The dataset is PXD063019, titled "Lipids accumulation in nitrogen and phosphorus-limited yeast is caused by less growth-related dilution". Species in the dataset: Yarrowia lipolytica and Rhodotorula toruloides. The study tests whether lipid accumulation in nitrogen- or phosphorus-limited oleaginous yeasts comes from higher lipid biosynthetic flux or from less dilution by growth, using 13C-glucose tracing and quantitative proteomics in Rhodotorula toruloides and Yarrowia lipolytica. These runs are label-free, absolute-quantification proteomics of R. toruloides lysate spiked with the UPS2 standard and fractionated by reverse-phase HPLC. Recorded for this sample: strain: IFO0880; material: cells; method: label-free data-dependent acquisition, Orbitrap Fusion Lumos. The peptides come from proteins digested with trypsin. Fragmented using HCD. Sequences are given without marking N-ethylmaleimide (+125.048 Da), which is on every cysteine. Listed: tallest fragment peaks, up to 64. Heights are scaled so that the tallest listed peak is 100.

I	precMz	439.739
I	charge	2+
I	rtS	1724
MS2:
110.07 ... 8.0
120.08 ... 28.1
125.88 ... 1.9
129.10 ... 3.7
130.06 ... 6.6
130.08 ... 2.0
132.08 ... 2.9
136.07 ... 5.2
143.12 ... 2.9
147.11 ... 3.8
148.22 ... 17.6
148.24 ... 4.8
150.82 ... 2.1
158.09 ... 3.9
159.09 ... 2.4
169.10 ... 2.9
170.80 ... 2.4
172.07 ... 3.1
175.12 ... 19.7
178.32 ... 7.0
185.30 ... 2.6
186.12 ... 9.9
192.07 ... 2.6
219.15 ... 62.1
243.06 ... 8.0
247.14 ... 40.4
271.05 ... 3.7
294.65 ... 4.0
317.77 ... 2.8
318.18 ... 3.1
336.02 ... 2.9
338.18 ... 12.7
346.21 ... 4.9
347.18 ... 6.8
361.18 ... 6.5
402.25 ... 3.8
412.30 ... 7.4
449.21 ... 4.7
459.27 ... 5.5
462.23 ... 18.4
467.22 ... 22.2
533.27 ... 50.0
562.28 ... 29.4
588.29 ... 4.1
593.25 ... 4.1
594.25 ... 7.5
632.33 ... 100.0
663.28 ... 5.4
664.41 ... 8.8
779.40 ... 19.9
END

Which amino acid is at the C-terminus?
Arginine (R)

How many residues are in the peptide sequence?
It contains 8 residues.

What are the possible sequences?
  VFVATGER - firm, 99%

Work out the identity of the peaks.
632.33 y6, 219.15 a2, 533.27 y5, 247.14 b2, 120.08 Imm-F, 779.40 y7, 175.12 y1, 462.23 y4, 361.18 y3, 346.21 b3, 158.09 y1-NH3, 318.18 internal-FVA

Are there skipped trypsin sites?
None were missed.

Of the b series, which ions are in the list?
b2 and b3.